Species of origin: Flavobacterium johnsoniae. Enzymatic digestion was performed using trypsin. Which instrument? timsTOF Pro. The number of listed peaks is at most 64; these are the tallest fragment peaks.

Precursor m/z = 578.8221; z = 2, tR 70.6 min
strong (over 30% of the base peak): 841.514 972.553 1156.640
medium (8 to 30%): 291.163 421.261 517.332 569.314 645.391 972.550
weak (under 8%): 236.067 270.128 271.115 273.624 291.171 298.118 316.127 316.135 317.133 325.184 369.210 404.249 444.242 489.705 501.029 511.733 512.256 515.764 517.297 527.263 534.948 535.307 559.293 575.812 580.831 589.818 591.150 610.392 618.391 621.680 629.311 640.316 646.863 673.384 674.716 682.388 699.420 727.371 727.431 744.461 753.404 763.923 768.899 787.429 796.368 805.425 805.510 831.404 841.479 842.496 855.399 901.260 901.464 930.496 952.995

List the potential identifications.
SPMPVQILSGK (very high, 99%)

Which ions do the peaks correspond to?
291.163 -> y3, 298.118 -> b3-18, 316.135 -> b3, 325.184 -> PVQ internal, 404.249 -> y4, 421.261 -> y8(2+), 512.256 -> b5, 517.332 -> y5, 535.307 -> y10(2+), 640.316 -> b6, 645.391 -> y6, 727.431 -> y7-17, 744.461 -> y7, 753.404 -> b7, 841.514 -> y8, 972.553 -> y9, 1156.640 -> prec